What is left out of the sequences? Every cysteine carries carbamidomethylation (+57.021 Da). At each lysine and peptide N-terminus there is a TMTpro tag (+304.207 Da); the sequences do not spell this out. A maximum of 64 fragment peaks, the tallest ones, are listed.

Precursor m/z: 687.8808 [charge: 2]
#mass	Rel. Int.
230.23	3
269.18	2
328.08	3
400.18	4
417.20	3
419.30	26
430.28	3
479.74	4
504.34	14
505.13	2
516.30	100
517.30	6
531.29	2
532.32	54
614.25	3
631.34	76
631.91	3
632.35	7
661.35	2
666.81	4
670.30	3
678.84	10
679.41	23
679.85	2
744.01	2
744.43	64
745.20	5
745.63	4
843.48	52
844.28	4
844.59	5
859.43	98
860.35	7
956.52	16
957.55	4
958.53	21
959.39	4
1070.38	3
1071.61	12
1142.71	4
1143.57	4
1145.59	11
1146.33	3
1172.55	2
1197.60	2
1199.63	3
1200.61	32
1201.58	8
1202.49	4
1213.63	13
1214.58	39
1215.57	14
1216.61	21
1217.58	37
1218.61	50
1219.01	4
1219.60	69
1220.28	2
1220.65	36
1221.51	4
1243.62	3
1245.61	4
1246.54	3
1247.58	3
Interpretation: NIPDDVLER
ID confidence: high
Molecular formula: C53[13C]7H100N14[15N]2O20; Monoisotopic mass: 1373.7475 Da; Precursor mass error: -0.4 ppm; Intensity explained: 59%; Bonds covered: 7 of 8; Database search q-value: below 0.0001; Order not shown by the fragments: P3-D4
Annotation: [(516.30, "y(4)"), (859.43, "b(5)"), (631.34, "y(5)"), (744.43, "b(4)"), (532.32, "b(2)"), (843.48, "y(7)"), (1200.61, "b(8)"), (419.30, "b(1)"), (958.53, "b(6)"), (956.52, "y(8)"), (504.34, "a(2)"), (1071.61, "b(7)"), (678.84, "prec-H2O++"), (1201.58, "b(8) 13C"), (860.35, "b(5) 13C"), (517.30, "y(4) 13C"), (959.39, "b(6) 13C"), (957.55, "y(8) 13C"), (400.18, "y(3)-NH3"), (614.25, "y(5)-NH3"), (417.20, "y(3)")]

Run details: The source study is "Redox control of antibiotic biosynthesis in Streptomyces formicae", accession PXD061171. The sample material stems from Streptomyces formicae. The protein sample was treated with trypsin for digestion. Instrument: Orbitrap Eclipse (fragmentation by CID). Fragment m/z values are accurate only to about 0.5.